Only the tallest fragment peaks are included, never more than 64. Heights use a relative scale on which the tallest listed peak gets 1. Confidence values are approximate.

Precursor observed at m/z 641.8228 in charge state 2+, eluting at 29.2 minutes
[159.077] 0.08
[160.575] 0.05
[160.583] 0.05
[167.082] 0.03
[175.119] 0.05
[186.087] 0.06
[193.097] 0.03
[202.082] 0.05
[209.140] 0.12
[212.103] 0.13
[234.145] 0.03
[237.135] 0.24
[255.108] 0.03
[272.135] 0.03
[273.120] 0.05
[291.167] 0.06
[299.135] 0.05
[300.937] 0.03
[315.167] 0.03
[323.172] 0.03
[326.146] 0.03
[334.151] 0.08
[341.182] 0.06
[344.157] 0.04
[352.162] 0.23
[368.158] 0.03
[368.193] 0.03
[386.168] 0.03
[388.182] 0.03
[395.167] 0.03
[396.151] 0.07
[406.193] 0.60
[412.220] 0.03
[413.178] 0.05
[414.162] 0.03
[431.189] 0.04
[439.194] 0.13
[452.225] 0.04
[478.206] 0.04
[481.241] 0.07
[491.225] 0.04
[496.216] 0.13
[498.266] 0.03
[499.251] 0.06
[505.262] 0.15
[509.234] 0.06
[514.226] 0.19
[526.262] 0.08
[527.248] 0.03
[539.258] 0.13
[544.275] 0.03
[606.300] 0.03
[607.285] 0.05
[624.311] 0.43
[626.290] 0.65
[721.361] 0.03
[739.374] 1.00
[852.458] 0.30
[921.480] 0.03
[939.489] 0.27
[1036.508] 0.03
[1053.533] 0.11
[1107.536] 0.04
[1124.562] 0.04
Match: GTANSIISSYNR
Confidence: 99%
Molecular formula: C53H87N17O20 | Mass error: -0.2 ppm | Share of listed intensity explained: 51% | Bonds covered: 9 of 11 | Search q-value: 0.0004 | Precursor neutral mass: 1281.631 Da
Ions assigned: 159.08 b2 | 175.12 y1 | 186.09 internal AN | 202.08 internal NS | 212.10 b3-H2O | 255.11 internal ANS-H2O | 272.14 y2-NH3 | 273.12 internal ANS | 315.17 internal NSI | 326.15 b4-H2O | 344.16 b4 | 413.18 b5-H2O | 414.16 b5-NH3 | 431.19 b5 | 452.23 y3 | 526.26 b6-H2O | 527.25 b6-NH3 | 539.26 y4 | 544.28 b6 | 626.29 y5 | 721.36 y6-H2O | 739.37 y6 | 852.46 y7 | 921.48 y8-H2O | 939.49 y8 | 1036.51 y9-NH3 | 1053.53 y9 | 1107.54 y10-NH3 | 1124.56 y10

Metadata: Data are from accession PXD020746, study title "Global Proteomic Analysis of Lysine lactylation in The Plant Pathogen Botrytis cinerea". The digestion used trypsin. Instrument and fragmentation method: Q Exactive HF, HCD.